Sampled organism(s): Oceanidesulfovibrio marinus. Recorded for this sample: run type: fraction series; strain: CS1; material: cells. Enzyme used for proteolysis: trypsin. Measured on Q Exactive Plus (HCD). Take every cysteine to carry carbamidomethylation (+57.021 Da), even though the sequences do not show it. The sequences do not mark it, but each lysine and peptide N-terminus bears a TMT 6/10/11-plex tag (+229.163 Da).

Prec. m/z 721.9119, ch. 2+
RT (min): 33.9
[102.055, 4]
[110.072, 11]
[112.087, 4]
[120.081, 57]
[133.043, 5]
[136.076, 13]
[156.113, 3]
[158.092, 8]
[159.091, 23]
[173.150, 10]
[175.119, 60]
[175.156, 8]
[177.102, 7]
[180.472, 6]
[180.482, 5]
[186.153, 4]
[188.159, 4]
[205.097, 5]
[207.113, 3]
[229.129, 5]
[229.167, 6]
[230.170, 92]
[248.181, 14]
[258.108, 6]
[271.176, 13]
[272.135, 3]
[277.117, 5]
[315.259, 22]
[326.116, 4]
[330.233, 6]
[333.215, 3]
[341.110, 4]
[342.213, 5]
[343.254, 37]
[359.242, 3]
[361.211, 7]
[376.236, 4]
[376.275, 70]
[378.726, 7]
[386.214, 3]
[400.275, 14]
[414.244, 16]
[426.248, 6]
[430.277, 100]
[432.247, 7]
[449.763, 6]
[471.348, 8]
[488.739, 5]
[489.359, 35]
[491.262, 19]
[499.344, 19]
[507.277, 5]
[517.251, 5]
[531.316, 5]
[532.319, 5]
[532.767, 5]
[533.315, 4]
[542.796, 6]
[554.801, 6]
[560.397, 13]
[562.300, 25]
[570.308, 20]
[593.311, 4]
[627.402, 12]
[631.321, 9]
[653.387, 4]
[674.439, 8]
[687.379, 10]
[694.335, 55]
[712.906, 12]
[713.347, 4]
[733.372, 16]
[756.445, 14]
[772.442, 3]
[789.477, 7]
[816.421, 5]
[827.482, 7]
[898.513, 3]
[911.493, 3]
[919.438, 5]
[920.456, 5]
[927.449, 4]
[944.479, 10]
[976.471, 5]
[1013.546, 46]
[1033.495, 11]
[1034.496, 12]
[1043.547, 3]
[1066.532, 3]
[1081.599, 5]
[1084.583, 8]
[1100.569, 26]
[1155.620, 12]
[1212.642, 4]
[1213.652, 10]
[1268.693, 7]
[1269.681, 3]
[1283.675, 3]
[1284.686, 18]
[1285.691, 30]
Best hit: LGVQEAADAALR [99%]
Modifications: only the fixed ones | Error: +0.0 ppm | Cleavages seen: 11 of 11 | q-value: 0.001 | Species: Oceanidesulfovibrio marinus | Precursor neutral mass: 1441.809 Da | Termini: one end was not made by the enzyme | Stretches of unproven order: none
Ions assigned:
102.055,Imm-E
112.087,Imm-R-NH3
158.092,y1-NH3
175.119,y1
230.170,whole tag
258.108,AAD internal
271.176,y2-NH3
315.259,a1
342.213,y3-NH3
343.254,b1
359.242,y3
400.275,b2
430.277,y4
471.348,a3
499.344,b3
627.402,b4
687.379,y7
712.906,prec-H2O(2+)
756.445,b5
816.421,y8
827.482,b6
898.513,b7
927.449,y9-NH3
944.479,y9
1013.546,b8
1043.547,y10
1084.583,b9
1100.569,y11
1155.620,b10
1268.693,b11